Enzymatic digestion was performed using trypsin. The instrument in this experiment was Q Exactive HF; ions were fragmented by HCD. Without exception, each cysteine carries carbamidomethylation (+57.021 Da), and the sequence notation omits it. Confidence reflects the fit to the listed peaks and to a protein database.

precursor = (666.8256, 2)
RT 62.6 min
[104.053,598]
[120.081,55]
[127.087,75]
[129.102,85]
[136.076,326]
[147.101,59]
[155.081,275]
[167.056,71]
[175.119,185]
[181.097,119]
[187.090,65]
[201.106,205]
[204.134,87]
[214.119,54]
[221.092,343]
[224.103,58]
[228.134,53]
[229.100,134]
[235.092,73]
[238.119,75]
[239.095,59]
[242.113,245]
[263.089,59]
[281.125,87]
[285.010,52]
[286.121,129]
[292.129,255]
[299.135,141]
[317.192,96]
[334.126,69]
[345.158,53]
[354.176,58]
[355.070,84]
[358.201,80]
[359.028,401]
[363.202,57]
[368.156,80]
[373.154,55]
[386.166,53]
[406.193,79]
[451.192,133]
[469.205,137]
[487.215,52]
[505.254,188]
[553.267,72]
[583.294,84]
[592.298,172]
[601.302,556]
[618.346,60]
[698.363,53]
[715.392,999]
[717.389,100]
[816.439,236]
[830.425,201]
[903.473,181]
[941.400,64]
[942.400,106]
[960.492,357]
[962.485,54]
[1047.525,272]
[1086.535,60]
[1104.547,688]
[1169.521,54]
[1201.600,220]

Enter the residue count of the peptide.
Peptide length = 14 residues.

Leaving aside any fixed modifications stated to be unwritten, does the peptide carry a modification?
None.

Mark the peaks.
104.053 imm(M), 127.087 int PG-CO, 155.081 int PG, 175.119 y1, 201.106 a2, 224.103 int PGS-H2O, 229.100 b2, 242.113 int PGS, 286.121 b3, 299.135 int PGSG, 317.192 y3, 345.158 a4, 358.201 y7 2+, 373.154 b4, 386.166 int PGSGS, 487.215 int PGSGST, 505.254 y5, 592.298 y13-H2O 2+, 601.302 y13 2+, 698.363 y7-NH3, 715.392 y7, 816.439 y8, 903.473 y9, 960.492 y10, 1047.525 y11, 1086.535 y12-H2O, 1104.547 y12, 1201.600 y13

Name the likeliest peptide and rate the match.
MPGSGSTPLGMAAR, probability 0.99

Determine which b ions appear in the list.
b2, b3 and b4.

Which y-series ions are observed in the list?
y1, y3, y5, y7, y8, y9, y10, y11, y12 and y13.

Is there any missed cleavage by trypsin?
Missed sites: 0.